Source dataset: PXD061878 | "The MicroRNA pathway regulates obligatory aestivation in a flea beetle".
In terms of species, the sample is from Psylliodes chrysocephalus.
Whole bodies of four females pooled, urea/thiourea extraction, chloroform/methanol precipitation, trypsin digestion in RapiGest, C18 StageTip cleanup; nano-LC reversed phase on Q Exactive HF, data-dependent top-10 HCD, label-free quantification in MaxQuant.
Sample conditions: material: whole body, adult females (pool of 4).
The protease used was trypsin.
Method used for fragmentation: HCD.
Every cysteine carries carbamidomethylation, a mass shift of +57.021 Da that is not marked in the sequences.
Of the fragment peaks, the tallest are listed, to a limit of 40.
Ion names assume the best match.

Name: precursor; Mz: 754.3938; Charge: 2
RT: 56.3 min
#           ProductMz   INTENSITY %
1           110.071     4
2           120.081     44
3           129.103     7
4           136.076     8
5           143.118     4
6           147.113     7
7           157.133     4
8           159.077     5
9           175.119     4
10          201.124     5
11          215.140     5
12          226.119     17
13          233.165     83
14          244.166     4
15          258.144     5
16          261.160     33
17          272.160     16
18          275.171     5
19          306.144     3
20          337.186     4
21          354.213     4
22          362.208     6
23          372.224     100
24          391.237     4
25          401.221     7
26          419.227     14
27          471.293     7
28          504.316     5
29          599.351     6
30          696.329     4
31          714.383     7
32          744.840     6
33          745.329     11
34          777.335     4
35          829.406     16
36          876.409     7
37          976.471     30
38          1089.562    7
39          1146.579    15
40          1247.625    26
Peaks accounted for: 147.113 (y1) | 275.171 (y2) | 372.224 (y3) | 471.293 (y4) | 599.351 (y5) | 714.383 (y6) | 829.406 (y7) | 976.471 (y8) | 1089.562 (y9) | 1146.579 (y10) | 1247.625 (y11) | 261.160 (b2) | 362.208 (b3) | 419.227 (b4) | 129.103 (y1-H2O) | 258.144 (y2-NH3) | 354.213 (y3-H2O) | 401.221 (b4-H2O) | 233.165 (a2) | 391.237 (a4) | 159.077 (internal TG) | 215.140 (internal IT) | 226.119 (internal PQ) | 272.160 (internal ITG) | 120.081 (imm. F)
Top hit: FITGLFDDQVPQK, probability 0.99
Calculated mass: 1506.7718 Da; Bond coverage: 11 of 12; Measured neutral mass: 1506.773 Da